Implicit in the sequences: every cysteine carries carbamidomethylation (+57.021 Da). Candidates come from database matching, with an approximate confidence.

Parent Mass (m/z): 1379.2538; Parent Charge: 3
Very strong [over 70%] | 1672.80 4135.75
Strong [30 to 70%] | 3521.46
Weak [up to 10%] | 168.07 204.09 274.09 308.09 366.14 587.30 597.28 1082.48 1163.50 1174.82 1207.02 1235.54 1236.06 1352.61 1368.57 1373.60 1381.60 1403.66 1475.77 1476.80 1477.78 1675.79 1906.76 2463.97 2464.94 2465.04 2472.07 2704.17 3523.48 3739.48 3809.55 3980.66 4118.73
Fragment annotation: y13 at 1403.66 | y16 at 1672.80 | y22(2+) at 1163.50 | y23(2+) at 1207.02 | y24(2+) at 1235.54 | y26 at 2704.17 | y26(2+) at 1352.61 | y33 at 3521.46 | y36 at 3809.55 | b24 at 2463.97 | b7-18 at 597.28 | prec-17(3+) at 1373.60 | prec at 4135.75
Potential peptides:
* GVGLAGCPSACQCNPHGSYGGTCDPATGQCSCRPGVGGLR, 0.60
* something unlisted, 0.40
Observed mass: 4134.740 Da

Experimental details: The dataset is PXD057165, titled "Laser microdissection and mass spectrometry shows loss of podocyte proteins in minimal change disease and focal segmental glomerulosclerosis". The origin of the sample is Homo sapiens. Conditions of this sample: material: kidney glomeruli (laser-microdissected, FFPE biopsy); clinical group: primary focal segmental glomerulosclerosis. Proteolysis: trypsin. The experiment used Q Exactive as its mass spectrometer.